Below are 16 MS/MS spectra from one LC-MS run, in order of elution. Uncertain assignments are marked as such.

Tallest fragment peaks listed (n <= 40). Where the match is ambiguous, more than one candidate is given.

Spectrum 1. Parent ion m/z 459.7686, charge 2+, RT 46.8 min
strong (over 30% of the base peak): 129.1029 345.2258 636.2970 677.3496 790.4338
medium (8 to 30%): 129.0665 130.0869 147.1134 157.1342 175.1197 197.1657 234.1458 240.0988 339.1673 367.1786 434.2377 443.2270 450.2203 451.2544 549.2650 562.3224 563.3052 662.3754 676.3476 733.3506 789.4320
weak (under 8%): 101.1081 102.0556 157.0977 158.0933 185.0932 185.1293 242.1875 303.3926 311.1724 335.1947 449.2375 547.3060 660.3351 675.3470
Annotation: 147.1134 is y(1) +K | 234.1458 is y(2) +S | 335.1947 is y(3) +T | 449.2375 is y(4) +N | 562.3224 is y(5) +I | 677.3496 is y(6) +D | 790.4338 is y(7) +I | 242.1875 is b(2) +KI | 129.1029 is y(1)-H2O | 130.0869 is y(1)-NH3 | 101.1081 is a(1) | 451.2544 is precursor-NH3++
Putative IDs:
1. KIDINTSK (prob. 0.99)
Precursor mass error: +4.8 ppm
Share of listed intensity explained: 39%
Bond coverage: 7 of 7
Protein's organism: Drosophila melanogaster
Termini: one end was not made by the enzyme

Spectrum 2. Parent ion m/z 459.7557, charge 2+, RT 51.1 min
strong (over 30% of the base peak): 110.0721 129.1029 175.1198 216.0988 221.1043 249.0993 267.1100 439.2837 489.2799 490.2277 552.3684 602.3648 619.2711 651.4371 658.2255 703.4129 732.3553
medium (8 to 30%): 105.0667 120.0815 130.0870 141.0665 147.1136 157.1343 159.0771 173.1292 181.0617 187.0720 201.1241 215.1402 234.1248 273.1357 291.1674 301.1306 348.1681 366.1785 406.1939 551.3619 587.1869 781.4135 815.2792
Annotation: 175.1198 is y(1) +R | 489.2799 is y(4) +TVN | 602.3648 is y(5) +L | 703.4129 is y(6) +T | 216.0988 is b(2) +SQ
Putative IDs:
1. SQTLTVNR (prob. 0.98)
Precursor mass error: +4.1 ppm
Share of listed intensity explained: 18%
Bond coverage: 4 of 7
Protein's organism: Drosophila melanogaster
Termini: one end was not made by the enzyme

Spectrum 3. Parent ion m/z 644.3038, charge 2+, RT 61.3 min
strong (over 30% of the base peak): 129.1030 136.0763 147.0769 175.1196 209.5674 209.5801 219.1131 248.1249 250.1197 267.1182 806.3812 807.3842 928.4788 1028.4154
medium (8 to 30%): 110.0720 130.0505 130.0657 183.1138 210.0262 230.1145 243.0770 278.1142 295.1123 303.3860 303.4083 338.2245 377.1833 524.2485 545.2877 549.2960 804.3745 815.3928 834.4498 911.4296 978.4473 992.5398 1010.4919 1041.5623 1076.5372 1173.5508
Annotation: 147.0769 is y(1) +Q | 911.4296 is y(7) | 1010.4919 is y(8) +V | 1173.5508 is y(9) +Y | 278.1142 is b(2) +NY | 377.1833 is b(3) +V | 130.0505 is y(1)-NH3 | 250.1197 is a(2) | 110.0720 is imm(H) | 136.0763 is imm(Y)
Putative IDs:
1. NYVEEQQHLQ (prob. 0.65)

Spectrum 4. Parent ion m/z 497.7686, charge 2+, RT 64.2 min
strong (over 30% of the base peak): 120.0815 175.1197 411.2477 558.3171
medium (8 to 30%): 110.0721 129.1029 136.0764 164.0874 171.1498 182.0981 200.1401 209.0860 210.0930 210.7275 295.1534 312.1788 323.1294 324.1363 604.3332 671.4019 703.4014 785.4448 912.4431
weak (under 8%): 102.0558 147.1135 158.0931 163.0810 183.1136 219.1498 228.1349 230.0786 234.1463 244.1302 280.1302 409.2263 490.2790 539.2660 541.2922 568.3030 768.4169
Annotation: 147.1135 is y(1) +K | 604.3332 is y(5) | 703.4014 is y(6) +V | 129.1029 is y(1)-H2O | 102.0558 is imm(E) | 120.0815 is imm(F)
Putative IDs:
1. GSFVETVQK (prob. 0.55)
2. QYVC[+57.0215]RLR (prob. 0.15)
The evidence is split between these peptides.

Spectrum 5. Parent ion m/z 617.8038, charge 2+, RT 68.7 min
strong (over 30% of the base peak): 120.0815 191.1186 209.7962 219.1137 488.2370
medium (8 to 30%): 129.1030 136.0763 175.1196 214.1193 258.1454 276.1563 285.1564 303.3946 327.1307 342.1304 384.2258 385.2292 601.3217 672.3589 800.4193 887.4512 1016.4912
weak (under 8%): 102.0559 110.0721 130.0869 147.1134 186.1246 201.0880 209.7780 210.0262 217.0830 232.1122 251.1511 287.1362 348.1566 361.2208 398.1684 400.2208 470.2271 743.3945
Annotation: 147.1134 is y(1) +K | 276.1563 is y(2) +E | 488.2370 is y(4) +PD | 601.3217 is y(5) +I | 672.3589 is y(6) +A | 743.3945 is y(7) +A | 800.4193 is y(8) +G | 887.4512 is y(9) +S | 1016.4912 is y(10) +E | 219.1137 is b(2) +FA | 348.1566 is b(3) +E | 129.1030 is y(1)-H2O | 130.0869 is y(1)-NH3 | 258.1454 is y(2)-H2O | 470.2271 is y(4)-H2O | 191.1186 is a(2) | 201.0880 is internal AE | 217.0830 is internal ES | 287.1362 is internal SGAA | 342.1304 is internal PDE | 102.0559 is imm(E) | 120.0815 is imm(F)
Putative IDs:
1. FAESGAAIPDEK (prob. 0.99)
Precursor mass error: +4.3 ppm
Share of listed intensity explained: 69%
Bond coverage: 9 of 11
Protein's organism: Drosophila melanogaster
Termini: one end was not made by the enzyme

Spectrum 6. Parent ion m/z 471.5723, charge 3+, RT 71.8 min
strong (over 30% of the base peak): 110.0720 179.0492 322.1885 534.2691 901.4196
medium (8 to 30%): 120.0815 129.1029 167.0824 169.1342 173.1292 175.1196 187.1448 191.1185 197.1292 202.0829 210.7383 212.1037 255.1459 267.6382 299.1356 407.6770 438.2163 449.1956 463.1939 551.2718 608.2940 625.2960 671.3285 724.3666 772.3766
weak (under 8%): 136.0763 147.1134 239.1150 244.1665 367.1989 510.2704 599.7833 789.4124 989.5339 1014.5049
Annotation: 175.1196 is y(1) +R | 322.1885 is y(2) +F | 534.2691 is y(4) +PD | 267.6382 is y(4)++ | 671.3285 is y(5) +H | 772.3766 is y(6) +T | 901.4196 is y(7) +E | 1014.5049 is y(8) +I | 551.2718 is y(9)++ +S | 608.2940 is y(10)++ +N | 438.2163 is y(11)+++ +P | 197.1292 is b(2) +VP | 599.7833 is y(10)-NH3++ | 169.1342 is a(2) | 202.0829 is internal NS | 212.1037 is internal PN | 239.1150 is internal TH | 299.1356 is internal PNS | 110.0720 is imm(H) | 120.0815 is imm(F)
Putative IDs:
1. VPNSIETHPDFR with an M+1 precursor (prob. 0.99)
Share of listed intensity explained: 69%
Bond coverage: 10 of 11

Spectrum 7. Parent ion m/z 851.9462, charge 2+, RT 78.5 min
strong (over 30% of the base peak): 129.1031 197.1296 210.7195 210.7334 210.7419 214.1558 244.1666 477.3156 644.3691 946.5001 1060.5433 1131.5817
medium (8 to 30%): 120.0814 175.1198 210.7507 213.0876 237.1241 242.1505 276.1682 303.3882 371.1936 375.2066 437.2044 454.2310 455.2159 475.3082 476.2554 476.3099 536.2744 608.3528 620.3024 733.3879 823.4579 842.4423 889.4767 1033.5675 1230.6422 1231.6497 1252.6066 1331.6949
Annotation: 175.1198 is y(1) +R | 276.1682 is y(2) +T | 620.3024 is y(5) +TNE | 733.3879 is y(6) +I | 889.4767 is y(8) +GV | 946.5001 is y(9) +G | 1060.5433 is y(10) +N | 1131.5817 is y(11) +A | 1230.6422 is y(12) +V | 1331.6949 is y(13) +T | 242.1505 is b(2) +QL | 371.1936 is b(3) +E | 454.2310 is b(4)-H2O | 455.2159 is b(4)-NH3 | 214.1558 is a(2) | 842.4423 is precursor-H2O++ | 1231.6497 is y(12) isotope
Putative IDs:
1. QLETVANGGVITNETR with an M+1 precursor (prob. 0.99)
Share of listed intensity explained: 43%
Bond coverage: 11 of 15
Protein's organism: Drosophila melanogaster

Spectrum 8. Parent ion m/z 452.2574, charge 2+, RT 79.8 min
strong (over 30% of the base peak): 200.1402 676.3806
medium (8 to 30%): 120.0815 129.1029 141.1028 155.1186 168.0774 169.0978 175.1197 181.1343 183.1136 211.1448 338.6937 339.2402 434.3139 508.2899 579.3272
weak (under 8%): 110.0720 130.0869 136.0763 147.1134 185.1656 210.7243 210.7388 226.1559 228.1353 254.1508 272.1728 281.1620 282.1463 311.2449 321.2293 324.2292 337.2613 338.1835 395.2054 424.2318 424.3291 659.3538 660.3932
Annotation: 175.1197 is y(1) +R | 338.1835 is y(2) +Y | 395.2054 is y(3) +G | 508.2899 is y(4) +L | 579.3272 is y(5) +A | 676.3806 is y(6) +P | 338.6937 is y(6)++ | 228.1353 is b(2) +NI | 659.3538 is y(6)-NH3 | 200.1402 is a(2) | 141.1028 is internal PA-CO | 169.0978 is internal PA | 211.1448 is internal IP | 136.0763 is imm(Y)
Putative IDs:
1. NIPALGYR (prob. 0.99)
Precursor mass error: +3.1 ppm
Share of listed intensity explained: 62%
Bond coverage: 6 of 7
Protein's organism: Drosophila melanogaster
Termini: one end was not made by the enzyme

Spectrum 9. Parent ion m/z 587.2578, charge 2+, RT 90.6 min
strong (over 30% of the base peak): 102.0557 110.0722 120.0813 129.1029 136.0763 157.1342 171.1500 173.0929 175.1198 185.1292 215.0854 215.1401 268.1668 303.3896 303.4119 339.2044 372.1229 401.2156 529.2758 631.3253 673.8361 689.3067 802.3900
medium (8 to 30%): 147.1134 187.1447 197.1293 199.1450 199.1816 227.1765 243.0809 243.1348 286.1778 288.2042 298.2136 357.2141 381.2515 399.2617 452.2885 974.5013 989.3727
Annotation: 175.1198 is y(1) +R | 401.2156 is y(3) +PE | 529.2758 is y(4) +Q | 689.3067 is y(5) +C[+57.0215] | 802.3900 is y(6) +L | 243.0809 is b(2) +C[+39.9949]V | 372.1229 is b(3) +E | 215.0854 is a(2) | 102.0557 is imm(E)
Putative IDs:
1. C[+39.9949]VELC[+57.0215]QPER (prob. 0.75)

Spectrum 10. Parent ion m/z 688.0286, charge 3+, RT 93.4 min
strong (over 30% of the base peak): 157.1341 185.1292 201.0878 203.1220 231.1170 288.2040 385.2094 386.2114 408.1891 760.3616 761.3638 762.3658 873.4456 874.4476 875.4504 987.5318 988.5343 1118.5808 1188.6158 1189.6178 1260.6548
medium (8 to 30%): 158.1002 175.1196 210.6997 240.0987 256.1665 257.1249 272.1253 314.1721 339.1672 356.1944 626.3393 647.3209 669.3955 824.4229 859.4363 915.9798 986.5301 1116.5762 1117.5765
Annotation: 175.1196 is y(1) +R | 626.3393 is y(5) | 859.4363 is y(16)++ | 915.9798 is y(17)++ +I | 231.1170 is b(2) +MV | 203.1220 is a(2)
Putative IDs:
1. MVIAGVGVDHDELVSHVQR with an M+1 precursor (prob. 0.60)

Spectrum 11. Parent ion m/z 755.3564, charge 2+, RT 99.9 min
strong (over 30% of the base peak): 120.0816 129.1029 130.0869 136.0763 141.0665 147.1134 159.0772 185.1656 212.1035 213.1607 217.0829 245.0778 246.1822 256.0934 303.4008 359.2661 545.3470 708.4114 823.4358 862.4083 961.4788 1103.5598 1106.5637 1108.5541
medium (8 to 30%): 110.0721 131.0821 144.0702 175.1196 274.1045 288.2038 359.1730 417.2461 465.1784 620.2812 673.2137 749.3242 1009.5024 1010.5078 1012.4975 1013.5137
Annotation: 175.1196 is y(1) +R | 620.2812 is y(6) | 749.3242 is y(7) +E | 862.4083 is y(8) +L | 1108.5541 is y(10) +FV | 159.0772 is b(2) +TG | 274.1045 is b(3) +D | 141.0665 is b(2)-H2O | 256.0934 is b(3)-H2O | 131.0821 is a(2) | 120.0816 is imm(F) | 136.0763 is imm(Y)
Putative IDs:
1. TGDQFVLEAN[-17.0265]GYGR (prob. 0.70)

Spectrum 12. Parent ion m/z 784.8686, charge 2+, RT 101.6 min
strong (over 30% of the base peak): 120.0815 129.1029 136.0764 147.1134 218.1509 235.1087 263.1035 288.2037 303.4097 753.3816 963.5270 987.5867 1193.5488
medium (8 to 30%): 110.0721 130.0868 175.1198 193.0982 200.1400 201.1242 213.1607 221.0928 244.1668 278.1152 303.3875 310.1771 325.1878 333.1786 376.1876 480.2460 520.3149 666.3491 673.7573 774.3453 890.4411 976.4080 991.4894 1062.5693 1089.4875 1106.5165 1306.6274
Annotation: 147.1134 is y(1) +K | 218.1509 is y(2) +A | 333.1786 is y(3) +D | 480.2460 is y(4) +F | 666.3491 is y(6) +SV | 753.3816 is y(7) +S | 890.4411 is y(8) +H | 991.4894 is y(9) +T | 1106.5165 is y(10) +D | 1193.5488 is y(11) +S | 1306.6274 is y(12) +L | 263.1035 is b(2) +DF | 376.1876 is b(3) +L | 1089.4875 is b(10) | 129.1029 is y(1)-H2O | 130.0868 is y(1)-NH3 | 200.1400 is y(2)-H2O | 201.1242 is y(2)-NH3 | 235.1087 is a(2) | 110.0721 is imm(H) | 120.0815 is imm(F)
Putative IDs:
1. DFLSDTHSSVFDAK (prob. 0.99)
Precursor mass error: +4.6 ppm
Share of listed intensity explained: 59%
Bond coverage: 11 of 13
Protein's organism: Drosophila melanogaster
Termini: one end was not made by the enzyme

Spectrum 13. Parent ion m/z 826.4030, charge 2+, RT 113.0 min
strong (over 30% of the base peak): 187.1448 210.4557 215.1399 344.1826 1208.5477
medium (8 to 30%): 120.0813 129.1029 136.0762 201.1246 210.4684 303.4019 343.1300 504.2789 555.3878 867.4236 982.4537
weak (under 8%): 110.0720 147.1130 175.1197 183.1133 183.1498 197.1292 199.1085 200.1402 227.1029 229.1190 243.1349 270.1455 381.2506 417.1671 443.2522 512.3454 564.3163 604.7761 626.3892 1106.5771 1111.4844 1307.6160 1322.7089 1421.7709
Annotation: 175.1197 is y(1) +R | 504.2789 is y(4) +EIS | 867.4236 is y(7) +FTD | 982.4537 is y(8) +D | 1111.4844 is y(9) +E | 1208.5477 is y(10) +P | 604.7761 is y(10)++ | 1307.6160 is y(11) +V | 215.1399 is b(2) +TL | 344.1826 is b(3) +E | 443.2522 is b(4) +V | 197.1292 is b(2)-H2O | 187.1448 is a(2) | 183.1133 is internal IS-H2O | 199.1085 is internal PE-CO | 201.1246 is internal IS | 227.1029 is internal PE | 229.1190 is internal EV | 243.1349 is internal LE | 120.0813 is imm(F)
Putative IDs:
1. TLEVPEDFTDEISR with an M+1 precursor (prob. 0.99)
Share of listed intensity explained: 68%
Bond coverage: 8 of 13

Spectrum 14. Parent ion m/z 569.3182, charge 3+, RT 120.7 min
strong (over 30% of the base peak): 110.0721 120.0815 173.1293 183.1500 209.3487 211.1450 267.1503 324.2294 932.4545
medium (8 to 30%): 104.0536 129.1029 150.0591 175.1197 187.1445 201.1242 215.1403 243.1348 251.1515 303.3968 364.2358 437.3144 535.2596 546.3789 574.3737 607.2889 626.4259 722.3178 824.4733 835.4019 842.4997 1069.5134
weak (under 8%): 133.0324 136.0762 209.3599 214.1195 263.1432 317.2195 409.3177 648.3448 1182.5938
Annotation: 175.1197 is y(1) +R | 607.2889 is y(5) | 722.3178 is y(6) +D | 835.4019 is y(7) +I | 932.4545 is y(8) +P | 1069.5134 is y(9) +H | 535.2596 is y(9)++ | 1182.5938 is y(10) +I | 648.3448 is y(11)++ +I | 201.1242 is b(2) +SI | 173.1293 is a(2) | 183.1500 is internal IP-CO | 211.1450 is internal IP | 251.1515 is internal IH | 324.2294 is internal IPL | 364.2358 is internal IIH | 437.3144 is internal IPLI | 574.3737 is internal PLIIH | 104.0536 is imm(M) | 110.0721 is imm(H)
Putative IDs:
1. SIPLIIHPIDSMVDR (prob. 0.99)
Precursor mass error: +5.6 ppm
Share of listed intensity explained: 63%
Bond coverage: 9 of 14
Protein's organism: Drosophila melanogaster
Termini: one end was not made by the enzyme

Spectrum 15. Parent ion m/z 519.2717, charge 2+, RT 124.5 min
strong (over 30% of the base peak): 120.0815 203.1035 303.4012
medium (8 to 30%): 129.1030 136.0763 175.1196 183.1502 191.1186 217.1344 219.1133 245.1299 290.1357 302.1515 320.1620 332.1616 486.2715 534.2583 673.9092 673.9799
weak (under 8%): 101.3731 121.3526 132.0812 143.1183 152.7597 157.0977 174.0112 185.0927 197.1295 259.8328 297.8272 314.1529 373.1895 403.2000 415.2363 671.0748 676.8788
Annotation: 203.1035 is y(2) +PS | 290.1357 is y(3) +S | 534.2583 is y(5) +PF | 219.1133 is b(2) +AF | 320.1620 is b(3) +T | 185.0927 is y(2)-H2O | 302.1515 is b(3)-H2O | 415.2363 is b(4)-H2O | 486.2715 is b(5)-H2O | 191.1186 is a(2) | 217.1344 is internal PF-CO | 245.1299 is internal PF | 314.1529 is internal PFS-H2O | 332.1616 is internal PFS | 403.2000 is internal APFS | 120.0815 is imm(F)
Putative IDs:
1. AFTLAPFSPS (prob. 0.99)
Precursor mass error: +5.7 ppm
Share of listed intensity explained: 57%
Bond coverage: 5 of 9
Protein's organism: Drosophila melanogaster
Termini: one end was not made by the enzyme

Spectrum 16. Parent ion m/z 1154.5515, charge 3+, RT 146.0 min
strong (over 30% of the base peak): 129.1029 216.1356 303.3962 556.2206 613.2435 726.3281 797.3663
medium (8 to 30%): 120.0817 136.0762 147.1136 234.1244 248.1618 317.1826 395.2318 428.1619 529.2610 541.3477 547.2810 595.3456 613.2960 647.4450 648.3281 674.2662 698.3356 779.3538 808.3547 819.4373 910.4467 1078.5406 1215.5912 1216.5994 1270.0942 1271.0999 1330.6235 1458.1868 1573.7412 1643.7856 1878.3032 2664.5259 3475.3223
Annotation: 147.1136 is y(1) +K | 248.1618 is y(2) +T | 395.2318 is y(3) +F | 595.3456 is y(5) +SL | 819.4373 is y(7) +SH | 1078.5406 is y(9) +C[+57.0215]V | 1215.5912 is y(10) +H | 1330.6235 is y(11) +D | 1643.7856 is y(14) +AEL | 1270.0942 is y(21)++ | 216.1356 is b(2) +SK | 317.1826 is b(3) +T | 547.2810 is b(5) +TE | 648.3281 is b(6) +T | 808.3547 is b(7) +C[+57.0215] | 129.1029 is y(1)-H2O | 529.2610 is b(5)-H2O | 120.0817 is imm(F) | 136.0762 is imm(Y) | 1216.5994 is y(10) isotope
Putative IDs:
1. SKTTETC[+57.0215]IEELFDYVAELDHC[+57.0215]VSHSLFTK with an M+2 precursor (prob. 0.99)
Share of listed intensity explained: 39%
Bond coverage: 15 of 28

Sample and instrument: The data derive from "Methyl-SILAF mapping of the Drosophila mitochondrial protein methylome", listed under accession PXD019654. Material from Drosophila melanogaster was analysed. Larvae grown on holidic food with light or isotope-labelled serine; total larval proteins reduced, alkylated, trypsin-digested, desalted on C18; LC-MS/MS on Q Exactive HF. The proteins had been digested by trypsin. The fragments were produced by HCD.